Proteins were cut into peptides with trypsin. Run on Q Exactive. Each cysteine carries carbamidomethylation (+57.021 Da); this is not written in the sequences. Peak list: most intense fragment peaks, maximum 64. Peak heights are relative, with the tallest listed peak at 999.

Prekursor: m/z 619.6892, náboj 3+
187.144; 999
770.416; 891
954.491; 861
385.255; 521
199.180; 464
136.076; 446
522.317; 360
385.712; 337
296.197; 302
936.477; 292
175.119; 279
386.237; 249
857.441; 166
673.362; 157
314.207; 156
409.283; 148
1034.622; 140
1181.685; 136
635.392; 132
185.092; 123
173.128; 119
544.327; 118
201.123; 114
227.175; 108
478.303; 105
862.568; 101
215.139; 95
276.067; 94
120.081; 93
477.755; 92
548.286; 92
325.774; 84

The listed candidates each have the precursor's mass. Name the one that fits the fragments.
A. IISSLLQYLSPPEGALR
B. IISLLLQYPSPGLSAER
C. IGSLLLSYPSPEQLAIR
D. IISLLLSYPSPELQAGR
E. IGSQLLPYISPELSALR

D fits best. How many b and y ions match? 3 for A, 3 for B, 1 for C, 8 for D and 1 for E.

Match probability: 0.99
Annotation:
  136.08 imm(Y)
  173.13 int IS-CO
  175.12 y1
  185.09 int PS
  199.18 a2
  201.12 int IS
  227.18 b2
  296.20 b3-H2O
  314.21 b3
  385.71 y7++
  409.28 b4-H2O
  477.76 y9++
  673.36 y6
  770.42 y7
  857.44 y8